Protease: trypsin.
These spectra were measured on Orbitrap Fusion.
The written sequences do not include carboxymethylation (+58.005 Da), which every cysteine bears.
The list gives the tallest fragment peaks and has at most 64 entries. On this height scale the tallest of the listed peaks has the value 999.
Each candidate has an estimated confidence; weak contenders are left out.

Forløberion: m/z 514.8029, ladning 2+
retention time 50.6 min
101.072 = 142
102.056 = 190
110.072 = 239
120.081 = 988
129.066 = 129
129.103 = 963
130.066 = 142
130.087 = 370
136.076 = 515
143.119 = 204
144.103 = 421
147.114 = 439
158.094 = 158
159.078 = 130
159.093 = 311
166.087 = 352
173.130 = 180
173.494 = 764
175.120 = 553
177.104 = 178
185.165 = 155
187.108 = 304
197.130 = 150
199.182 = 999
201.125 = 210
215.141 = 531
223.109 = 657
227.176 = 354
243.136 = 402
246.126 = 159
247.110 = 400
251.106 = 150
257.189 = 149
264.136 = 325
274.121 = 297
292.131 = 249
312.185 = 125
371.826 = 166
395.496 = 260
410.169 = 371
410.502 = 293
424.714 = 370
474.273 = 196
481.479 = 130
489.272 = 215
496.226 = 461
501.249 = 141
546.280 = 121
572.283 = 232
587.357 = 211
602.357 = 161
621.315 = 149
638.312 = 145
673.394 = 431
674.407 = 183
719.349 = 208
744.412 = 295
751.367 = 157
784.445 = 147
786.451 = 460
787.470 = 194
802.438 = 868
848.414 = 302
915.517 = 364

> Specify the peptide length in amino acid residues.
Its length is 9 residues.

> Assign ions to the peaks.
147.114 is y1; 489.272 is y4; 602.357 is y5; 673.394 is y6; 802.438 is y7; 915.517 is y8; 227.176 is b2; 129.103 is y1-H2O; 130.087 is y1-NH3; 199.182 is a2; 102.056 is imm(E)

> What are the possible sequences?
ILEAIENVK [99%]

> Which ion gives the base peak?
m/z 199.182 corresponds to a2, i.e. the first 2 residues (IL), charge 1+, minus CO.

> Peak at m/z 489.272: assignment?
The signal at m/z 489.272 corresponds to y4, namely the last 4 residues (ENVK), charge 1+.

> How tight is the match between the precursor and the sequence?
Calc. m/z 514.8030, error -0.1 ppm.